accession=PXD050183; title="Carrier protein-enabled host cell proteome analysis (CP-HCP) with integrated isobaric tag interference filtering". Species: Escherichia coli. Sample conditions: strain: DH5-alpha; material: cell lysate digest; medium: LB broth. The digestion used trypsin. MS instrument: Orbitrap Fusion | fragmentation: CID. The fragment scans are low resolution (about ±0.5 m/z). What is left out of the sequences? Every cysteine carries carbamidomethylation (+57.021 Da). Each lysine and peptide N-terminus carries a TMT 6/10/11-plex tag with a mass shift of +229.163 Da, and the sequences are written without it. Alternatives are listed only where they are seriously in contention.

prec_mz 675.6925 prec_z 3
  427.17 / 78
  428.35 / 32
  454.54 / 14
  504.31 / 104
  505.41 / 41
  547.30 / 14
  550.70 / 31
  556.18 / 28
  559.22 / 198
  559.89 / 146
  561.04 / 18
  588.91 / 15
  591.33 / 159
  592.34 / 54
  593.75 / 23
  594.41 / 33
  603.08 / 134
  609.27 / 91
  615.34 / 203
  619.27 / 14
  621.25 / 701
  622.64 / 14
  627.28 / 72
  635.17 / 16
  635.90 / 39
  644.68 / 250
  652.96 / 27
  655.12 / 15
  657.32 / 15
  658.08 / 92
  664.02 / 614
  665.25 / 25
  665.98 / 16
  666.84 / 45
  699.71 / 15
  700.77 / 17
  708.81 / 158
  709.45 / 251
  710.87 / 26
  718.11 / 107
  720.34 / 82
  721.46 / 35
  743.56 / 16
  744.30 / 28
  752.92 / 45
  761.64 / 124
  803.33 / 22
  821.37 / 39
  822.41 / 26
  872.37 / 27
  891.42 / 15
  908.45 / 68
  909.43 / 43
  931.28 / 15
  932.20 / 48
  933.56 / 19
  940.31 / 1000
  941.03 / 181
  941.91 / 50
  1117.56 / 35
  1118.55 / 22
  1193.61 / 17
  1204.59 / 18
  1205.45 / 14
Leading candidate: AISSSQENASTESKQ [99%]
PTMs: only the fixed ones
Molecular formula: C77[13C]8H143N21[15N]2O33
Precursor mass error: +6.4 ppm
Matched intensity: 42%
Backbone bonds with an ion: 6 of 14
Observed mass: 2024.056 Da
Residues the ladder does not order: A1-A9
Annotated peaks: 504.31 y2; 505.41 y2 isotope; 559.22 b9++; 591.33 y3; 592.34 y3 isotope; 593.75 b10-H2O++; 603.08 b10++ or y9-H2O++; 666.84 y10-H2O++; 708.81 b12-H2O++; 718.11 b12++; 720.34 y4; 721.46 y4 isotope; 761.64 b13++; 821.37 y5; 822.41 y5 isotope; 908.45 y6; 909.43 y6 isotope; 940.31 b14++; 1117.56 b9; 1118.55 b9 isotope